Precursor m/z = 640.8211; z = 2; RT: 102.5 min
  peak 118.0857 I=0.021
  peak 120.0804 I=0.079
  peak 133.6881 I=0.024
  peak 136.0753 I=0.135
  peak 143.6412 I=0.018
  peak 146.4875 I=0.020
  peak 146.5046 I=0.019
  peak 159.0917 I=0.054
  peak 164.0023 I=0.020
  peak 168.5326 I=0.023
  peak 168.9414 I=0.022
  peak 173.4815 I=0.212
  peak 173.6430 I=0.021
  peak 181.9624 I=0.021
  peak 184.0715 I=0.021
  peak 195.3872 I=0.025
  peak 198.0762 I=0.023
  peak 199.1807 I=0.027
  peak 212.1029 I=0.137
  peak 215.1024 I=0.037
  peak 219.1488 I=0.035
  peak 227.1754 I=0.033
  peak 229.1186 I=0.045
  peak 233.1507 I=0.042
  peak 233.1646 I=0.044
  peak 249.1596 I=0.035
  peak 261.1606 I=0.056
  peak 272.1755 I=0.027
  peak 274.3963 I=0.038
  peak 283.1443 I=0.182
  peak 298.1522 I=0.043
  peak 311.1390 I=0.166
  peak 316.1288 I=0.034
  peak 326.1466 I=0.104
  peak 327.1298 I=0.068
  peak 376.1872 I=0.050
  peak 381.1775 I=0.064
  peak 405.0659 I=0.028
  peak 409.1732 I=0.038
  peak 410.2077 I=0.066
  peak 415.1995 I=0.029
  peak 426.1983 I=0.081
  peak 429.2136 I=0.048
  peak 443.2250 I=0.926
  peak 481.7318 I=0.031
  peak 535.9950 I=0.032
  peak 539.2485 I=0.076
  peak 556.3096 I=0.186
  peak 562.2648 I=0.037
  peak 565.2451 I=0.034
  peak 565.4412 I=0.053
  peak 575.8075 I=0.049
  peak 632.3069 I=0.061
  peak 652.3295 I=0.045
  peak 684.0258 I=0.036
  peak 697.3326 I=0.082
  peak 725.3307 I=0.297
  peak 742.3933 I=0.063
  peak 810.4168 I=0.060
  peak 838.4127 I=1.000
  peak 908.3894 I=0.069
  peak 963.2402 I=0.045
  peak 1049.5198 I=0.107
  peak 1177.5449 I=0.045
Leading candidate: YFVEWIPNNV
Probability: 99%
Mods: none; Formula: C63H85N13O16; Precursor mass error: +3.1 ppm; Share of listed intensity explained: 72%; Backbone bonds with an ion: 6 of 9; Neutral mass: 1279.628 Da; Order not shown by the fragments: Y1-F2, P7-N9
Fragment annotation:
118.0857 y1
120.0804 imm. F
136.0753 imm. Y
159.0917 imm. W
212.1029 PN internal
215.1024 y2-NH3
229.1186 VE internal
283.1443 a2
311.1390 b2
316.1288 EW internal
326.1466 PNN internal
376.1872 FVE internal
410.2077 b3
415.1995 VEW internal
426.1983 y4-NH3
429.2136 EWI internal
443.2250 y4
539.2485 b4
556.3096 y5
562.2648 FVEW internal
632.3069 precursor-NH3^2
697.3326 a5
725.3307 b5
742.3933 y6
810.4168 a6
838.4127 b6

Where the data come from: The sample comes from Homo sapiens. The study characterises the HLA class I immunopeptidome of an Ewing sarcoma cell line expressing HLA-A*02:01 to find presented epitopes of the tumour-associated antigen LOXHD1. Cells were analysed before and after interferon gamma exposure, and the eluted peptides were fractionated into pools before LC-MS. Recorded for this sample: run type: fraction series; strain: SK-N-MC expressing HLA-A*02:01; material: cells; health: Ewing sarcoma; treatment: untreated; extract: HLA class I peptides (bb7.2 immunoprecipitation); fraction: 4. These are peptides measured without any protease digest. Which instrument? Orbitrap Fusion.